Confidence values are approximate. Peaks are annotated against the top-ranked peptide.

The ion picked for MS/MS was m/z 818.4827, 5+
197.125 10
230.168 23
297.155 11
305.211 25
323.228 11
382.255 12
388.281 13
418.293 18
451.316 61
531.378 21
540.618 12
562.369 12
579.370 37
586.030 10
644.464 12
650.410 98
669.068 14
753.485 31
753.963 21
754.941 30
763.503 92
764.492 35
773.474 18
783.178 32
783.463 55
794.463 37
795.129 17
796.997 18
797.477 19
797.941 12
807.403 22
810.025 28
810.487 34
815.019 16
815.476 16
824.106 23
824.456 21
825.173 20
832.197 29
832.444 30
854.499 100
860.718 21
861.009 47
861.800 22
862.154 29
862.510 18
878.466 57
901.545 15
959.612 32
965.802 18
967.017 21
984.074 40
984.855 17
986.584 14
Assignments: y1 (451.316), y2 (579.370), y3 (650.410), y4 (763.503), y4(2+) (382.255), y6 (959.612), y8(2+) (753.485), y9(2+) (810.025), y10(3+) (586.030), y12(2+) (986.584), y16(3+) (794.463), b1 (418.293), b2 (531.378), b3 (644.464), b5 (901.545), b8(2+) (796.997), b9(2+) (854.499), b16(3+) (824.106), b17(3+) (861.800), internal PQA (297.155), tag ion (305.211)
Suggested sequence: [TMTpro]-LILEQMQK[TMTpro]DPQALSEHLK[TMTpro]NPVIAQK[TMTpro] (prob. 0.99)
Modified residues: a TMTpro tag on the N-terminus, a TMTpro tag on K8, a TMTpro tag on K18 and a TMTpro tag on K25
Calculated mass: 4087.3974 Da
Precursor error: -5.0 ppm
Intensity explained: 48%
Backbone bonds with an ion: 15 of 24
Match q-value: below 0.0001
Neutral mass: 4087.377 Da

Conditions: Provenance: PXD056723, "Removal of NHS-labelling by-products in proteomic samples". The study covers Homo sapiens and Bos taurus. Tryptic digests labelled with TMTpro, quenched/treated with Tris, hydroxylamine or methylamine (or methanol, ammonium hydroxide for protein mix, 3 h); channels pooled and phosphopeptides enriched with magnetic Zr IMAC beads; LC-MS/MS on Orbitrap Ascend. Sample conditions: strain: Expi293; material: cell line tryptic peptides; treatment: Tris quench. Proteolytic enzyme: trypsin. Spectra were acquired by HCD fragmentation; the instrument was Orbitrap Ascend.